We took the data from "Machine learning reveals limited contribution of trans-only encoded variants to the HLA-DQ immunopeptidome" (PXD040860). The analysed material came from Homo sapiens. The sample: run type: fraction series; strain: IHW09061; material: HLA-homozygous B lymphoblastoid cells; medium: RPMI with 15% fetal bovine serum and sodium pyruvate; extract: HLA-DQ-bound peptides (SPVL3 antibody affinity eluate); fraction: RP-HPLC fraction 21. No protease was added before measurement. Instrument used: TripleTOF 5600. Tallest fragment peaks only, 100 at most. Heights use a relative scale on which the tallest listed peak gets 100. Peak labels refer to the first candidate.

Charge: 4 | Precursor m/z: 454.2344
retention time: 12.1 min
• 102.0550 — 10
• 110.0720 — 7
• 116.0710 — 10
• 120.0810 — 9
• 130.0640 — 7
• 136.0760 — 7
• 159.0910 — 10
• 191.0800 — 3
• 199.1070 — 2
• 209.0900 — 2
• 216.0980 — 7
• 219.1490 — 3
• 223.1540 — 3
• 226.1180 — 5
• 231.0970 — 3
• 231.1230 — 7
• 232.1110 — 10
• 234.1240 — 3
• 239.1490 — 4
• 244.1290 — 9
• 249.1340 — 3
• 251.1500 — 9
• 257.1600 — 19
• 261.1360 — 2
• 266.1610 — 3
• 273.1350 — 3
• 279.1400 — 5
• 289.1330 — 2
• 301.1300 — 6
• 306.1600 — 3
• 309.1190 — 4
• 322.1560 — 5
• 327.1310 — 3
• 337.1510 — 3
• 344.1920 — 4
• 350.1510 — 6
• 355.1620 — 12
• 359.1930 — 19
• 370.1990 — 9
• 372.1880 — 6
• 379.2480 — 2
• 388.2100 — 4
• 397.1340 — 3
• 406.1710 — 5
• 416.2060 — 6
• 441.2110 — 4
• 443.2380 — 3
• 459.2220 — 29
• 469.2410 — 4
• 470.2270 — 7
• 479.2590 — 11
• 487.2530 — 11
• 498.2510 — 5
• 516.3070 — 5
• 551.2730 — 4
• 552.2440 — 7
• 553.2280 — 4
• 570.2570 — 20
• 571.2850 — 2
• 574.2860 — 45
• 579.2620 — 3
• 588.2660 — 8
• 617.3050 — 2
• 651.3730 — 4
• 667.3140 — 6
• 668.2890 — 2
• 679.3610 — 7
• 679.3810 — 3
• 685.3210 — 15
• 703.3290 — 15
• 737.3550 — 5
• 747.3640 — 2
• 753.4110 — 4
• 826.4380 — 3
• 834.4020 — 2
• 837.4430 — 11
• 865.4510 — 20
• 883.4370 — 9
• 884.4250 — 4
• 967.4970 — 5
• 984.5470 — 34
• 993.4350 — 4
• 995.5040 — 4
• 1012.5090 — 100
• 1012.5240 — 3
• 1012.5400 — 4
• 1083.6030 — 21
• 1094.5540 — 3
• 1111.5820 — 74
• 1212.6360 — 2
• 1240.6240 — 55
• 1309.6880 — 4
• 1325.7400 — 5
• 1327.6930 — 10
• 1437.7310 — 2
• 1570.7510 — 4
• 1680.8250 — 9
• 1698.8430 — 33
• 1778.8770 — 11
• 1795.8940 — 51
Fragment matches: 116.07 [y1 +P]; 231.10 [y2 +D]; 359.19 [y3 +K]; 487.25 [y4 +Q]; 244.13 [y4 2+]; 574.29 [y5 +S]; 703.33 [y6 +E]; 266.16 [b2 +KH]; 379.25 [b3 +L]; 516.31 [b4 +H]; 679.36 [b5 +Y]; 865.45 [b6 +W]; 1012.51 [b7 +F]; 1111.58 [b8 +V]; 1240.62 [b9 +E]; 1698.84 [b13]; 469.24 [y4-H2O]; 470.23 [y4-NH3]; 279.14 [y5-NH3 2+]; 685.32 [y6-H2O]; 834.40 [y13-H2O 2+]; 249.13 [b2-NH3]; 995.50 [b7-NH3]; 498.25 [b7-NH3 2+]; 1094.55 [b8-NH3]; 1437.73 [b11-H2O]; 1680.83 [b13-H2O]; 651.37 [a5]; 837.44 [a6]; 1083.60 [a8]; 1212.64 [a9]; 216.10 [int(SQ)]; 223.15 [int(HL-CO)]; 251.15 [int(HL)]; 257.16 [int(QK)]; 273.14 [int(HY-CO)]; 301.13 [int(HY)]; 322.16 [int(YW-CO)]; 344.19 [int(SQK)]; 350.15 [int(YW)]; 372.19 [int(QKD)]; 388.21 [int(HLH)]; 459.22 [int(SQKD)]; 551.27 [int(HLHY)]; 102.06 [Imm-E]; 110.07 [Imm-H]; 120.08 [Imm-F]; 136.08 [Imm-Y]; 159.09 [Imm-W]
Best hit: KHLHYWFVESQKDP, 99%
Mods: none
Calculated monoisotopic mass: 1812.8948 Da
Error: +7.6 ppm
Explained intensity: 66%
Cleavages seen: 12 of 13
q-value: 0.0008
Species: Homo sapiens